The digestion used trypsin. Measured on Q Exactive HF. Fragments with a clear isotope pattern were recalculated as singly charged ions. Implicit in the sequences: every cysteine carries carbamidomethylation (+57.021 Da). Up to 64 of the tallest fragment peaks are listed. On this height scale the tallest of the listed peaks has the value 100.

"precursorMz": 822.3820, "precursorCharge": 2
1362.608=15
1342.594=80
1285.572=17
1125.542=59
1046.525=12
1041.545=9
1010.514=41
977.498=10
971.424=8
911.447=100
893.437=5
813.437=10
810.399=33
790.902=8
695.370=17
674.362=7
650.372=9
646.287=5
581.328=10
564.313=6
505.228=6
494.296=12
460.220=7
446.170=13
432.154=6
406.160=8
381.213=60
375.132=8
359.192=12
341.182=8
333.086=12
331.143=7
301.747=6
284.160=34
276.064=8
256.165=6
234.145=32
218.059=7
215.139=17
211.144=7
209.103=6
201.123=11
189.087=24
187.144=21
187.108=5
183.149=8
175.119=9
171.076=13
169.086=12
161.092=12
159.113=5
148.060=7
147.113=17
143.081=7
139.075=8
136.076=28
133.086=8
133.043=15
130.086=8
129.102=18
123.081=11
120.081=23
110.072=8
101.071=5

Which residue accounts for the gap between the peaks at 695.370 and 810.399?
Between the peaks lies a gap of 115.029, matching aspartate (D), for which the residue mass is 115.027.

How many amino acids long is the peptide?
15 residues in total.

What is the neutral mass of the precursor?
It comes to 1642.749 Da, via (m/z − 1.00728) × 2.

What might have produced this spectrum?
1. STLGCDVTDNSIFSK 0.99

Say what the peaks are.
Imm-F 120.081, y1-H2O 129.102, y1-NH3 130.086, Imm-C(cam) 133.043, y1 147.113, a2 161.092, b2-H2O 171.076, TL-CO internal 187.144, b2 189.087, VT internal 201.123, TL internal 215.139, GC internal 218.059, y2 234.145, CD internal 276.064, b3-H2O 284.160, LGC internal 331.143, GCD internal 333.086, b4-H2O 341.182, b4 359.192, CDV internal 375.132, y3 381.213, GCDV internal 432.154, LGCD internal 446.170, y4 494.296, y5 581.328, y6 695.370, y7 810.399, y8-H2O 893.437, y8 911.447, y9 1010.514, y10 1125.542, y11 1285.572, y12 1342.594